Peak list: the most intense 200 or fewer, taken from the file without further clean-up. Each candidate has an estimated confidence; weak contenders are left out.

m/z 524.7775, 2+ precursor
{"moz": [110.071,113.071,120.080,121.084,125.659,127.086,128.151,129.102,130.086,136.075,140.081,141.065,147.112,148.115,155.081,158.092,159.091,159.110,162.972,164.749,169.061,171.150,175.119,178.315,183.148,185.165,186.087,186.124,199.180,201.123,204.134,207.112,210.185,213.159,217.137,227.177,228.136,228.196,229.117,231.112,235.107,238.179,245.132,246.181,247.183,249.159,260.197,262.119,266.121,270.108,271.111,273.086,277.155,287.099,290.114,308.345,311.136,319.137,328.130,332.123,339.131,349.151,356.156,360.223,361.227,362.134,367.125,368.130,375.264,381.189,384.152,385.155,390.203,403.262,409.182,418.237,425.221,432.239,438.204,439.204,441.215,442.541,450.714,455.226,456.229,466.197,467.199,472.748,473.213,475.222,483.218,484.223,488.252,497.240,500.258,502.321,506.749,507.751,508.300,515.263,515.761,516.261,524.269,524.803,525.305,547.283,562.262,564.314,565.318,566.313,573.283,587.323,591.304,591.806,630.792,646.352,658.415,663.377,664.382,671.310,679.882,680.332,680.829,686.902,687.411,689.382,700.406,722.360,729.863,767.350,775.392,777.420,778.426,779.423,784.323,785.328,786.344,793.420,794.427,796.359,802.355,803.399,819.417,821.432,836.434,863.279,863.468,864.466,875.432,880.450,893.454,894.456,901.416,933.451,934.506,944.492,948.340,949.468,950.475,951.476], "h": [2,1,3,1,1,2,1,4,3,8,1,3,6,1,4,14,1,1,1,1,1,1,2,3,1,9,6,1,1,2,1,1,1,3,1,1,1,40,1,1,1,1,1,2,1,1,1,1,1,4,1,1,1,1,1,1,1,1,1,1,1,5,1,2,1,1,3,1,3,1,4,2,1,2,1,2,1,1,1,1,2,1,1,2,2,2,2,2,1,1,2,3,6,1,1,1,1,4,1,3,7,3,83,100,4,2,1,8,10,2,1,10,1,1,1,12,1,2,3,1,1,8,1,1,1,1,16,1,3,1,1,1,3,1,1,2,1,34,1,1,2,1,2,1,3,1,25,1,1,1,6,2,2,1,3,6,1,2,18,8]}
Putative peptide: NAYLVC(nem)LK
Probability: 99%
Molecular formula: C48H77N11O13S
Precursor error: -1.8 ppm
Intensity explained: 18%
Observed mass: 1047.540 Da
Stretches of unproven order: none
Peak assignments: 147.112 -> y1 | 260.197 -> y2 | 488.252 -> y3 | 587.323 -> y4 | 700.406 -> y5 | 863.468 -> y6 | 432.239 -> y6^2 | 934.506 -> y7 | 186.087 -> b2 | 349.151 -> b3 | 129.102 -> y1-H2O | 130.086 -> y1-NH3 | 169.061 -> b2-NH3 | 332.123 -> b3-NH3 | 158.092 -> a2 | 441.215 -> int LVC(nem) | 136.075 -> immonium Y | 148.115 -> y1 M+1 | 864.466 -> y6 M+1

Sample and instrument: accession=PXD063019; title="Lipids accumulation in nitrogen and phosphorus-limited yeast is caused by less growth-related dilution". Species listed for the study: Yarrowia lipolytica and Rhodotorula toruloides. Recorded for this sample: strain: IFO0880; material: cells; method: label-free data-dependent acquisition, Orbitrap Fusion Lumos. Digestion of the proteins employed trypsin. Acquired with HCD fragmentation.